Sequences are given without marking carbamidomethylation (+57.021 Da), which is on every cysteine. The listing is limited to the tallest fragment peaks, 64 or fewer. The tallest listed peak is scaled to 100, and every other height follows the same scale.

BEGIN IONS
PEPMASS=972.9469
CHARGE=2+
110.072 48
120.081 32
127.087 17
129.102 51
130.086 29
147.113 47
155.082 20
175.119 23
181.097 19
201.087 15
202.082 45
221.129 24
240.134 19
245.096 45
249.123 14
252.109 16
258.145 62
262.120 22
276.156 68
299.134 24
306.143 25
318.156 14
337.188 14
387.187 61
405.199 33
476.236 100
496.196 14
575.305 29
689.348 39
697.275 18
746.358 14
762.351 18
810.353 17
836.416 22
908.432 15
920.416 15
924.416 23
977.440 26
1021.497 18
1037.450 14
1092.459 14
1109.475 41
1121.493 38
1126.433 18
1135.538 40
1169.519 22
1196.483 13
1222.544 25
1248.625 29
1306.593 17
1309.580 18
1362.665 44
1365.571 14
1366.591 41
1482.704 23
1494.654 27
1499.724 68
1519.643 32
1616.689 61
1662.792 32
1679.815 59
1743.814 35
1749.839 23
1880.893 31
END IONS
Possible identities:
- SNPM(ox)HNLNNAFNVAEEK, 0.99
Modified residues: oxidation on M4; Calculated monoisotopic mass: 1943.8796 Da; Precursor mass error: -0.2 ppm; Explained intensity: 64%; Bond coverage: 14 of 16; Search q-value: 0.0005; Neutral mass: 1943.879 Da
Fragment annotation: 147.113 y_1; 276.156 y_2; 405.199 y_3; 476.236 y_4; 575.305 y_5; 689.348 y_6; 836.416 y_7; 1021.497 y_9; 1135.538 y_10; 1248.625 y_11; 1362.665 y_12; 1499.724 y_13; 1743.814 y_15; 202.082 b_2; 299.134 b_3; 697.275 b_6; 810.353 b_7; 1109.475 b_10; 129.102 y_1-H2O; 130.086 y_1-NH3; 258.145 y_2-H2O; 387.187 y_3-H2O; 1482.704 y_13-NH3; 1679.815 y_15-CH4SO; 746.358 b_7-CH4SO; 1092.459 b_10-NH3; 1306.593 b_12-CH4SO; 201.087 internal AE; 245.096 internal PM(ox); 252.109 internal HN; 262.120 internal FN; 496.196 internal NPM(ox)H; 110.072 imm H; 120.081 imm F

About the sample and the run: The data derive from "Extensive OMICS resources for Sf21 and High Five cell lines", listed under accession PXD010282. Species listed for the study: Spodoptera frugiperda and Trichoplusia ni. Recorded for this sample: strain: Sf21; material: cells; extract: tryptic peptides, high pH reversed-phase prefractionated; method: MaxQuant Andromeda peak list, HCD FTMS. Digest: trypsin. Fragment peaks have been charge-reduced to 1+ wherever their charge could be determined.